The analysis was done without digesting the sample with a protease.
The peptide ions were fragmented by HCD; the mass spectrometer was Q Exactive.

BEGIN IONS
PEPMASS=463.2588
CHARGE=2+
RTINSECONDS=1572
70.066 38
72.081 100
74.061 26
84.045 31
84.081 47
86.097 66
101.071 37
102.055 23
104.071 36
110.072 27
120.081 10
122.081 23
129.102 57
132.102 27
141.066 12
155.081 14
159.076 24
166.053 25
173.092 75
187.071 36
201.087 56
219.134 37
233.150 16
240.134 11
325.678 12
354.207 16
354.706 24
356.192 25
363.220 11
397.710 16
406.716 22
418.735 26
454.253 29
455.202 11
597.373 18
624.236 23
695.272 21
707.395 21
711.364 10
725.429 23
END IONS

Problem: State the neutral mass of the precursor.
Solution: From (m/z − 1.00728) × 2 we get 924.503 Da.

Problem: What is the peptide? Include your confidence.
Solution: AEQKIHSL (95%)

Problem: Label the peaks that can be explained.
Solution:
  132.102 y1
  219.134 y2
  356.192 y3
  597.373 y5
  725.429 y6
  363.220 y6 2+
  201.087 b2
  397.710 b7 2+
  354.706 y6-NH3 2+
  418.735 y7-H2O 2+
  173.092 a2
  454.253 precursor-H2O 2+
  84.045 Imm-E-H2O
  84.081 Imm-K-NH3
  86.097 Imm-L/I
  101.071 Imm-Q
  102.055 Imm-E
  110.072 Imm-H

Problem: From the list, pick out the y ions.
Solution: y1, y2, y3, y5 and y6.

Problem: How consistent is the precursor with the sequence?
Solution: The calculated value is m/z 463.2587, and the resulting error is +0.2 ppm.

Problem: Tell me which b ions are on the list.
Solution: b2 and b7.